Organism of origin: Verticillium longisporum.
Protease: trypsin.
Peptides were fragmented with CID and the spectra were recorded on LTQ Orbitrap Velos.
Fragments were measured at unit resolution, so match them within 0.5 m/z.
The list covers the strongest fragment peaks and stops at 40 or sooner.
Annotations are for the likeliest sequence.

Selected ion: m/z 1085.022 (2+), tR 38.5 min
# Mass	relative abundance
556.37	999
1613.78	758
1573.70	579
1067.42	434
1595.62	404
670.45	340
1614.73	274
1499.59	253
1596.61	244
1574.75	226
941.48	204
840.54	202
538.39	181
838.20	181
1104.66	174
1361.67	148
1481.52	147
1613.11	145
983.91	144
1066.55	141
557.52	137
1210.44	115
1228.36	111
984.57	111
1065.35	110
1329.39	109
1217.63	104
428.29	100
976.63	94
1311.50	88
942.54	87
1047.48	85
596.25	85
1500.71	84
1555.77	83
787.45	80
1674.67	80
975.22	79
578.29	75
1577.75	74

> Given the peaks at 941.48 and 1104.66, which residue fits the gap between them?
A residue mass of 163.06, that of tyrosine (Y), matches the observed gap of 163.18.

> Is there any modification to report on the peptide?
No, nothing to report.

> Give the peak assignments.
y6+ 556.37 | y7+ +N 670.45 | y9+ +GL 840.54 | y10+ +T 941.48 | y11+ +Y 1104.66 | y12+ +L 1217.63 | y14+ +GS 1361.67 | y16+ +PD 1573.70 | y16++ 787.45 | y17+ +T 1674.67 | y17++ 838.20 | y19++ +YE 983.91 | b5+ 596.25 | b10+ 1065.35 | b11+ +Y 1228.36 | b12+ +T 1329.39 | b14+ +GL 1499.59 | b15+ +N 1613.78 | y6-H2O+ 538.39 | y16-H2O+ 1555.77 | y19-H2O++ 975.22 | b5-H2O+ 578.29 | b10-H2O+ 1047.48 | b11-H2O+ 1210.44 | b12-H2O+ 1311.50 | b14-H2O+ 1481.52 | b15-H2O+ 1595.62 | y6+ iso1 557.52 | y10+ iso1 942.54 | b14+ iso1 1500.71 | y16+ iso1 1574.75 | b15-H2O+ iso1 1596.61 | b15+ iso1 1614.73

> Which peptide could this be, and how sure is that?
  TTYETPDGSLYTGLNPPAGSK [0.99]